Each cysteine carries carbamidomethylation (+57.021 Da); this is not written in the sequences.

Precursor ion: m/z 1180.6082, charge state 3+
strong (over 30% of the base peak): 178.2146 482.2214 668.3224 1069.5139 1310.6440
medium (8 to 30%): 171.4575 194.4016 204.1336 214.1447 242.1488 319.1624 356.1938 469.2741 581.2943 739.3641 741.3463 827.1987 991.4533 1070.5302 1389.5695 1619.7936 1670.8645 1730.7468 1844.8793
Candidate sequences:
1) IQNILSEKPTVTTVYANNGSVLQGSSVASVYDGK, probability 90%
PTMs: none | Formula: C154H251N41O54 | Matched intensity: 45% | Backbone bonds with an ion: 11 of 33 | Protein: Serum paraoxonase/arylesterase 2 (PON2, Q15165) | Position in protein: 306-339
Assigned peaks: [(204.1336, "y2"), (242.1488, "b2"), (319.1624, "y3"), (356.1938, "b3"), (469.2741, "b4"), (482.2214, "y4"), (581.2943, "y5"), (668.3224, "y6"), (739.3641, "y7"), (1069.5139, "y11"), (1310.6440, "y13")]

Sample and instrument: Species of origin: Homo sapiens. The sample: material: retinal pigment epithelium, organelle-enriched fraction; clinical group: no AMD (Minnesota Grading System stage 1). Peptides were produced with trypsin as the protease. The mass spectrometer was Orbitrap Fusion Lumos.